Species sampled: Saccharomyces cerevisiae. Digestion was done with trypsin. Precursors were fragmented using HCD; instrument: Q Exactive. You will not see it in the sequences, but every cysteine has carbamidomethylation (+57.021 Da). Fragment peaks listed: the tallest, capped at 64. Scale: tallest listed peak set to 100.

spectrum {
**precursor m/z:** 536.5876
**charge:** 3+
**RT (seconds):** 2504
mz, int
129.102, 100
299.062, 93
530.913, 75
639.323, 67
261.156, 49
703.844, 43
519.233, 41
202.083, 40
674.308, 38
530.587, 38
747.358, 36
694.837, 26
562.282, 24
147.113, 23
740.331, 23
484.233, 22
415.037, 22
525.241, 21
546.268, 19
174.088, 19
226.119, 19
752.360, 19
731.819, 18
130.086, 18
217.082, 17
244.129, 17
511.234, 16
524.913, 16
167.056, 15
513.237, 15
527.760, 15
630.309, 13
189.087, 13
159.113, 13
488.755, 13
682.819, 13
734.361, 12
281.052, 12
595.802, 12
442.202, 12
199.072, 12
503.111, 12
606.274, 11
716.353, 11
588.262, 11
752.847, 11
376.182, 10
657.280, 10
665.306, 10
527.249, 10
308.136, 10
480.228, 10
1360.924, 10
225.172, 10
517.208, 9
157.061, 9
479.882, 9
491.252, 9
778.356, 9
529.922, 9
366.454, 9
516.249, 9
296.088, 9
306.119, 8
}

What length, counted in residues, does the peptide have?
14 residues.

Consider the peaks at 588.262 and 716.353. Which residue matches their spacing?
Measured gap 128.091 versus residue mass 128.095: a match to lysine (K).

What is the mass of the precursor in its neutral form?
1606.741 Da = 3 × (m/z − 1.00728).

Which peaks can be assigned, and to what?
147.113: y1 +K, 261.156: y2 +N, 376.182: y3 +D, 562.282: y5 +SV, 778.356: y7 +SE, 682.819: y12++, 740.331: y13++ +D, 244.129: b2 +KD, 588.262: b5 +TNE, 716.353: b6 +K, 674.308: b12++, 129.102: y1-H2O, 130.086: y1-NH3, 731.819: y13-NH3++, 226.119: b2-H2O, 665.306: b12-H2O++, 530.587: prec-H2O+++, 530.913: prec-NH3+++

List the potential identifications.
  KDTNEKNSESVDNK (confidence 0.99)